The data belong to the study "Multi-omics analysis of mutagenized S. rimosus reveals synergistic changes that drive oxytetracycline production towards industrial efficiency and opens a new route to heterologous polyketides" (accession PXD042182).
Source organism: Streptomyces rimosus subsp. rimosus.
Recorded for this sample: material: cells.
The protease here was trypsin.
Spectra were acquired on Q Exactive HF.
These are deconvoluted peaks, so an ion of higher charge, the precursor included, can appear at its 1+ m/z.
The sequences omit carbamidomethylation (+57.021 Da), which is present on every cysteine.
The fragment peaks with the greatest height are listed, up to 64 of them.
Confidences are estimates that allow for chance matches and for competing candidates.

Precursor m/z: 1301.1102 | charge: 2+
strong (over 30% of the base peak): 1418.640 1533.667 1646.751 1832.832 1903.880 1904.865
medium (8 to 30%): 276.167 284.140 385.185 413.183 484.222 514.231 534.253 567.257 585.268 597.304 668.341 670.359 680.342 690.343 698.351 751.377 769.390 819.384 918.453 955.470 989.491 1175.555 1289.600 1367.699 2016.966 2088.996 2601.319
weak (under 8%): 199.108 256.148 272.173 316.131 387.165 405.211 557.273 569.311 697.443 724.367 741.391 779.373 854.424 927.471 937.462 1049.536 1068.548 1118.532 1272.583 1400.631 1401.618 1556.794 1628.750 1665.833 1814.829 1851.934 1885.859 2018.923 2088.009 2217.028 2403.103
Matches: {"TPWEALAWLDENGEAVEGVEETR": "99%"}
Chemical formula: C114H169N29O41
Theoretical neutral mass: 2600.2031 Da
Error: +1.1 ppm
Intensity explained: 85%
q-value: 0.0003
Protein's organism: Streptomyces rimosus
Measured neutral mass: 2600.206 Da
Stretches of unproven order: T1-P2, G18-V19, T22-R23
Interpreted peaks:
276.167  y2
405.211  y3
534.253  y4
690.343  y6
819.384  y7
918.453  y8
989.491  y9
1118.532  y10
1175.555  y11
1289.600  y12
1418.640  y13
1533.667  y14
1646.751  y15
1832.832  y16
1903.880  y17
2016.966  y18
2217.028  y20
2403.103  y21
199.108  b2
385.185  b3
514.231  b4
585.268  b5
698.351  b6
769.390  b7
955.470  b8
1068.548  b9
1272.583  y12-NH3
1400.631  y13-H2O
1401.618  y13-NH3
1628.750  y15-H2O
1814.829  y16-H2O
1885.859  y17-H2O
567.257  b5-H2O
680.342  b6-H2O
751.377  b7-H2O
937.462  b8-H2O
557.273  a5
670.359  a6
741.391  a7
927.471  a8
284.140  int(PW)
316.131  int(WE)
387.165  int(WEA)
413.183  int(PWE)
484.222  int(PWEA)
597.304  int(PWEAL)
668.341  int(PWEALA)